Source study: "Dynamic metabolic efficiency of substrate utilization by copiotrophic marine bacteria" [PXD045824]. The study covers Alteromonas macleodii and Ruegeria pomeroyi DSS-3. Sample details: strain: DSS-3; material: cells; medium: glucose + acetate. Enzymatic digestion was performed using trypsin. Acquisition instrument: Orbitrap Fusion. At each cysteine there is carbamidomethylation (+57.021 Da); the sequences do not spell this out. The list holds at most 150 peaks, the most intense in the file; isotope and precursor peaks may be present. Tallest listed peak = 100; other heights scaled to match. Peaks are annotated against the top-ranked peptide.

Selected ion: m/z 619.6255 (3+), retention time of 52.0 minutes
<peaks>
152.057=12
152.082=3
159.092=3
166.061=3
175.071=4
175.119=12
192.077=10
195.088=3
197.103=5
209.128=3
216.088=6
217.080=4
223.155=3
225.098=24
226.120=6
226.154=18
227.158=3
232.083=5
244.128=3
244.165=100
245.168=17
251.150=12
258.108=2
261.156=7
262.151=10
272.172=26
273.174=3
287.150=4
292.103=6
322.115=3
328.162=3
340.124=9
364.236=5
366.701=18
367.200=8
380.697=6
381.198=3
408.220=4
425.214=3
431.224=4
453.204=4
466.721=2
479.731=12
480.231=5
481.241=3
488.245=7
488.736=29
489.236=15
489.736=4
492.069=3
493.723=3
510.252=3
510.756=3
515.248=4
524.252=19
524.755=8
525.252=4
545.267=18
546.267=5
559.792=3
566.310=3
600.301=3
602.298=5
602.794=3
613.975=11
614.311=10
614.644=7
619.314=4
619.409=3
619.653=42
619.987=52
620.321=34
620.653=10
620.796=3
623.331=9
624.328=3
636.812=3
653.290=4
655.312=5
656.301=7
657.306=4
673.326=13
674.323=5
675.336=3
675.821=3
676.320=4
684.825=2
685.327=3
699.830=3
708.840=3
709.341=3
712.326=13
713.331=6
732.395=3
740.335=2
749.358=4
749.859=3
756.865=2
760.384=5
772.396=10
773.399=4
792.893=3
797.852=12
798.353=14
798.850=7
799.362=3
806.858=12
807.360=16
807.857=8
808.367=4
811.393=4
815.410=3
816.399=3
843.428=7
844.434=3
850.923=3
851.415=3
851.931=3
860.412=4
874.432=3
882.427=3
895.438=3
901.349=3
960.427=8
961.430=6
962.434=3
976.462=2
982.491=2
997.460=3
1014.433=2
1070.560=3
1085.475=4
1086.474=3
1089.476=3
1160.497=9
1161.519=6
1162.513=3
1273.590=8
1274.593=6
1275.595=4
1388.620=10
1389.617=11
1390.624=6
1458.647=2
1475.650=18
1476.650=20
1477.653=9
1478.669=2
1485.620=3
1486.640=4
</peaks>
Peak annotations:
545.267: y5
798.353: b15 2+
673.326: y6
175.119: y1
772.396: y7
262.151: y2
656.301: y6-NH3
843.428: y8
798.850: b15 2+ iso1
488.245: y4
655.312: y6-H2O
546.267: y5 iso1
175.071: b2
773.399: y7 iso1
657.306: y6-NH3 iso1
1085.475: b10
1086.474: b10 iso1
901.349: b8
844.434: y8 iso1
328.162: y6-H2O 2+
1070.560: y10
258.108: b3-H2O
1014.433: b9
Ranked matches:
1) SSTDMQHNIAVQGPESR [confident]
Mods: none
Intensity explained: 13%
Bonds covered: 10 of 16
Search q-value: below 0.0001